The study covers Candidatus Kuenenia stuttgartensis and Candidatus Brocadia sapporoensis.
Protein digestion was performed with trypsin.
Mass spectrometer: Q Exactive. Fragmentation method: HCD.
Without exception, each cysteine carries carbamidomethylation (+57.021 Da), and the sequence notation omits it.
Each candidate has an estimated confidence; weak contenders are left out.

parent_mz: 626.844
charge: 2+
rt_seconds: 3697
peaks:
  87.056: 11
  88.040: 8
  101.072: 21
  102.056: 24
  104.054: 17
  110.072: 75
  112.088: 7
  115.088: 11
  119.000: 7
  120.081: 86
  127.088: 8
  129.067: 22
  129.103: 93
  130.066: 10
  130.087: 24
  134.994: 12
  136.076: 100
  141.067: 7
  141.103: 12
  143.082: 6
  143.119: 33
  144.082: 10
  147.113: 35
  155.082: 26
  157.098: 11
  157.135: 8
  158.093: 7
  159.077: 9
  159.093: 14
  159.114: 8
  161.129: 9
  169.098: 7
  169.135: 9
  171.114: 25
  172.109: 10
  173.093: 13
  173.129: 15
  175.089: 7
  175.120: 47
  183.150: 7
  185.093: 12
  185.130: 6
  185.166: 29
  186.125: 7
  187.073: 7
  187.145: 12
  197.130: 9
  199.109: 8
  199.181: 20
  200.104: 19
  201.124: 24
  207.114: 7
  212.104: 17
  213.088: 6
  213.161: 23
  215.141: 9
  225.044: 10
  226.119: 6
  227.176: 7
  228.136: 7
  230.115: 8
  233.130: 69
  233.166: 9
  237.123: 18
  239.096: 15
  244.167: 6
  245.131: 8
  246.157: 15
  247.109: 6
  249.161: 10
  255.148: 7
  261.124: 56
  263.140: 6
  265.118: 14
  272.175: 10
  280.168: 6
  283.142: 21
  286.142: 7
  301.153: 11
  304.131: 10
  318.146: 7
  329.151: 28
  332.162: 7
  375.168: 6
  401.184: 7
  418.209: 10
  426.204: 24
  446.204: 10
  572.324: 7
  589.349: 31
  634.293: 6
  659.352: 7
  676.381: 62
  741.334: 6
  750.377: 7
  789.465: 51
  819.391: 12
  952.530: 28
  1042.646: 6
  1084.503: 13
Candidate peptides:
- AGATYISPFVGR[Methyl] [leaning, 70%]
Marked peaks:
* 246.157 = y2
* 589.349 = y5
* 676.381 = y6
* 789.465 = y7
* 952.530 = y8
* 129.067 = b2
* 200.104 = b3
* 301.153 = b4
* 572.324 = y5-NH3
* 659.352 = y6-NH3
* 283.142 = b4-H2O
* 446.204 = b5-H2O
* 101.072 = a2
* 172.109 = a3
* 212.104 = int(GAT-H2O)
* 230.115 = int(GAT)
* 332.162 = int(SPF)
* 120.081 = Imm-F
* 136.076 = Imm-Y